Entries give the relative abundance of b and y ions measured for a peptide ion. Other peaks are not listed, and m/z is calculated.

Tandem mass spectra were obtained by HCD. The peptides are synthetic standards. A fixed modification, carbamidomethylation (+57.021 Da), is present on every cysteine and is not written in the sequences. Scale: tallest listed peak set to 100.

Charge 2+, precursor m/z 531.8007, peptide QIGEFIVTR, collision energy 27
(821.4516,100.0) y7
(635.3875,63.3) y5
(375.2350,46.7) y3
(488.3191,39.3) y4
(276.1666,19.6) y2
(242.1499,12.9) b2
(175.1190,7.3) y1
(764.4301,6.8) y6
(934.5356,5.5) y8
(318.1974,4.3) y5^2
(299.1714,1.3) b3
(428.2140,1.2) b4
(467.7715,0.8) y8^2
(575.2824,0.7) b5
(244.6632,0.7) y4^2
(688.3665,0.6) b6
(382.7187,0.3) y6^2

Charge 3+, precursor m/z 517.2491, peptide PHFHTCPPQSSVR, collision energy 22
(385.7114,100.0) y7^2
(390.6660,38.6) b6^2
(770.4155,32.9) y7
(780.3246,29.7) b6
(673.3628,20.0) y6
(658.3142,15.8) y11^2
(439.1923,11.9) b7^2
(448.2514,11.0) y4
(726.8437,9.7) y12^2
(551.7480,9.4) b9^2
(235.1190,9.0) b2
(465.7267,7.6) y8^2
(519.2463,7.6) b4
(576.3100,6.7) y5
(516.2505,5.6) y9^2
(620.2939,2.3) b5
(595.2640,2.2) b10^2
(584.7800,2.2) y10^2
(337.1850,2.2) y6^2
(310.6506,2.0) b5^2
(487.7187,2.0) b8^2
(361.2194,1.8) y3
(930.4462,1.7) y8
(260.1268,0.7) b4^2
(1031.4939,0.6) y9
(175.1190,0.6) y1

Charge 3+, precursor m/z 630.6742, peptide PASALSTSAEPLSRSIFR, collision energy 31
(861.4626,100.0) y16^2
(725.8860,93.4) y13^2
(896.9813,52.1) y17^2
(782.4281,44.5) y14^2
(169.0972,31.7) b2
(817.9467,25.1) y15^2
(682.3701,25.0) y12^2
(631.8462,20.9) y11^2
(327.1663,19.8) b4
(256.1292,18.5) b3
(488.2903,16.3) y8^2
(175.1190,14.1) y1
(440.2504,8.7) b5
(588.3302,5.3) y10^2

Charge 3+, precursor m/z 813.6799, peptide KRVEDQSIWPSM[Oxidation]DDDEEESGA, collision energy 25
(571.8013,100.0) b9^2
(478.7616,46.0) b8^2
(1103.4657,39.0) b18^2
(1297.4373,27.9) y12
(956.5160,25.8) b8
(234.1084,24.6) y3
(147.0764,23.7) y2
(1038.9443,19.9) b17^2
(974.4231,15.6) b16^2
(422.2196,14.4) b7^2
(1146.9817,14.0) b19^2
(1142.5953,13.7) b9
(620.3276,8.3) b10^2
(909.9018,8.2) b15^2
(1483.5166,6.1) y13
(628.3413,5.6) b5

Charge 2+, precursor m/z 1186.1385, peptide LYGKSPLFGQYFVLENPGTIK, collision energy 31
(515.3188,100.0) y5
(549.3031,76.1) b5
(1822.9738,67.9) y16
(1465.7686,66.4) y13
(629.3617,43.3) y6
(871.4883,39.7) y8
(1280.6885,35.9) y11
(1612.8369,32.0) y14
(1048.0648,30.0) y19^2
(911.9905,28.5) y16^2
(1117.6252,27.2) y10
(970.5568,26.0) y9
(758.4043,24.5) y7
(277.1547,23.6) b2
(1910.0059,22.7) y17
(462.2711,21.4) b4
(1500.7886,18.0) b13
(906.5084,16.7) b8
(1019.5540,15.5) y18^2
(1091.5884,14.5) b10
(759.4399,13.8) b7
(1856.9581,13.2) b16
(646.3559,12.3) b6
(147.1128,10.4) y1

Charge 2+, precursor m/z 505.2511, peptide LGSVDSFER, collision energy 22
(653.2889,100.0) y5
(896.4108,52.9) y8
(839.3893,44.8) y7
(171.1128,31.3) b2
(538.2620,27.8) y4
(752.3574,24.1) y6
(258.1448,21.3) b3
(420.1983,18.7) y7^2
(451.2299,10.4) y3
(357.2133,10.3) b4
(472.2402,10.1) b5
(175.1190,5.8) y1
(304.1616,4.5) y2
(448.7090,2.6) y8^2
(376.6823,2.3) y6^2
(559.2722,1.1) b6
(835.3832,0.7) b8
(706.3406,0.5) b7

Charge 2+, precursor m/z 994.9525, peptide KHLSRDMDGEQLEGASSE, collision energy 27
(834.3939,100.0) b15^2
(770.3646,85.0) b13^2
(877.9100,58.8) b16^2
(930.9051,51.3) y17^2
(983.4727,47.1) b8
(921.4260,37.1) b17^2
(798.8754,32.4) b14^2
(705.8433,26.3) b12^2
(579.2256,20.5) y6
(649.3013,16.6) b11^2
(1006.4324,14.9) y10
(1169.5367,14.2) b10
(692.3098,13.5) y7
(737.4053,13.3) b6
(868.4458,12.7) b7
(379.2452,9.1) b3
(322.1245,8.7) y3
(266.1612,8.3) b2
(450.1831,7.9) y5
(1040.4941,7.7) b9
(235.0925,7.7) y2
(585.2720,6.9) b10^2
(1410.6794,6.7) b12
(1297.5953,6.0) b11
(148.0604,5.7) y1

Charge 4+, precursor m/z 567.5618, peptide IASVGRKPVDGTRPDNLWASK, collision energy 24
(695.0396,100.0) y19^3
(718.7187,47.4) y20^3
(185.1284,21.9) b2
(633.0062,10.4) y17^3
(666.0289,8.0) y18^3
(622.8228,6.8) y11^2
(519.2670,6.4) y14^3
(517.2864,5.3) b15^3
(680.3362,4.3) y12^2
(272.1605,3.4) b3
(561.9653,3.3) y15^3
(147.1128,2.7) y1
(234.1448,2.5) y2
(778.3968,2.3) y14^2
(512.3009,2.1) b10^2
(712.4464,1.8) b7
(678.7008,1.8) b19^3
(718.3882,1.5) y6
(707.7115,1.3) b20^3
(305.1819,1.2) y3
(729.8704,1.1) y13^2
(655.0218,1.0) b18^3
(592.9954,0.9) b17^3
(555.3007,0.8) b16^3
(356.7269,0.6) b7^2

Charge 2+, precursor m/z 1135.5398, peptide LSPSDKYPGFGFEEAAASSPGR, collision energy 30
(1479.6863,100.0) y15
(791.3934,43.9) b7
(1035.4818,20.9) y20^2
(1178.5437,15.6) y12
(1642.7496,15.1) y16
(1382.6335,9.0) y14
(329.1932,7.8) y3
(885.9259,7.7) y17^2
(628.3301,7.2) b6
(740.3468,7.0) y15^2
(503.2572,6.2) y5
(716.3686,5.5) y8
(845.4112,4.7) y9
(1325.6121,4.3) y13
(1121.5222,4.0) y11
(1078.9978,4.0) y21^2
(974.4537,3.9) y10
(416.2252,3.8) y4
(821.8784,3.6) y16^2
(1092.5360,3.5) b10
(645.3315,3.1) y7
(500.2351,2.7) b5
(1770.8446,2.3) y17
(888.4462,2.3) b8
(175.1190,2.2) y1

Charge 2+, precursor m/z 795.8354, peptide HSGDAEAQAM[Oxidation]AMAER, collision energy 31
(796.3220,100.0) b8
(225.0982,30.9) b2
(1366.5726,12.8) y13
(1453.6046,9.6) y14
(994.4445,8.7) y9
(397.1466,8.3) b4
(597.2263,7.9) b6
(1123.4871,5.4) y10
(175.1190,4.8) y1
(468.1837,4.7) b5
(668.2634,4.1) b7
(1194.5242,4.0) y11
(577.2762,3.6) y5
(923.4073,3.2) y8
(506.2391,3.0) y4
(724.3116,2.0) y6

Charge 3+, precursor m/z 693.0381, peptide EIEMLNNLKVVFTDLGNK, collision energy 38
(431.2613,100.0) y4
(794.4043,97.0) y7
(318.1772,82.4) y3
(147.1128,69.3) y1
(647.3359,67.3) y6
(893.4727,66.1) y8
(261.1557,65.9) y2
(992.5411,63.8) y9
(546.2882,50.8) y5
(243.1339,45.6) b2
(1120.6361,41.0) y10
(372.1765,15.2) b3
(787.9487,8.9) y14^2
(974.5322,8.2) y17^2
(1233.7201,7.3) y11
(731.4066,6.8) y13^2
(674.3852,5.7) y12^2